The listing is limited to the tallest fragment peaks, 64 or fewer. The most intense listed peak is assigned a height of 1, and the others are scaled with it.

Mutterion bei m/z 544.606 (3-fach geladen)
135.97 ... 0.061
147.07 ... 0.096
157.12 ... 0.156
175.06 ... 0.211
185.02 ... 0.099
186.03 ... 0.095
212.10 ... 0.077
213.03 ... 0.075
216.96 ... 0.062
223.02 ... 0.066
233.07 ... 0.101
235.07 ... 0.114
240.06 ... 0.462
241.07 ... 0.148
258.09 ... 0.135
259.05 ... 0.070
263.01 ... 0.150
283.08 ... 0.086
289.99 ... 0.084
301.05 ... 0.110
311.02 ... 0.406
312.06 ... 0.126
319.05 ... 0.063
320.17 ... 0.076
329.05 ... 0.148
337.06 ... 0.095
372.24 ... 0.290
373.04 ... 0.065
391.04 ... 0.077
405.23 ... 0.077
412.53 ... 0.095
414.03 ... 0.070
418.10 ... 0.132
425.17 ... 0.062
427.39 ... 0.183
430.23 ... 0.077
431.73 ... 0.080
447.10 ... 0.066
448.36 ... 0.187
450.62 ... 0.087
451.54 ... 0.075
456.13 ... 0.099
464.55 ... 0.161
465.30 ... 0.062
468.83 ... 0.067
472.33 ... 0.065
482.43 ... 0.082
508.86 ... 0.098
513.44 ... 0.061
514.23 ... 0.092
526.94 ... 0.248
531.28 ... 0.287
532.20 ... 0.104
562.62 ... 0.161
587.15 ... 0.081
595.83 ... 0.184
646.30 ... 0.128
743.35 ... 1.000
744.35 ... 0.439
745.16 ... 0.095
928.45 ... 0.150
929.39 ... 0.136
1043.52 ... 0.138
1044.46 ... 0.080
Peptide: EQALFDGQPDLKDR, probability 0.99
PTMs: none
Calculated mass: 1630.7951 Da
Backbone bonds with an ion: 11 of 13
Precursor neutral mass: 1630.796 Da
Cleavage: one end was not made by the enzyme
Order not shown by the fragments: E1-Q2, G7-Q8
What each peak is: 157.12 -> y1-H2O; 175.06 -> y1; 240.06 -> b2-H2O; 258.09 -> b2; 289.99 -> y2; 301.05 -> a3; 311.02 -> b3-H2O; 329.05 -> b3; 372.24 -> b7-H2O^2 or y6^2; 418.10 -> y3; 425.17 -> b4-NH3; 514.23 -> y4-NH3; 531.28 -> y4; 532.20 -> y4 iso1; 595.83 -> y10^2; 646.30 -> y5; 743.35 -> y6; 744.35 -> y6 iso1; 928.45 -> y8; 1043.52 -> y9; 1044.46 -> y9 iso1

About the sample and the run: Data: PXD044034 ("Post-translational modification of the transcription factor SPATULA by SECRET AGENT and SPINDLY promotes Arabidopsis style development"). The specimen is from Arabidopsis thaliana. Experimental condition: material: inflorescence. Proteins were proteolysed with trypsin. Instrument and fragmentation method: Orbitrap Fusion, HCD. Fragment m/z values are accurate only to about 0.5.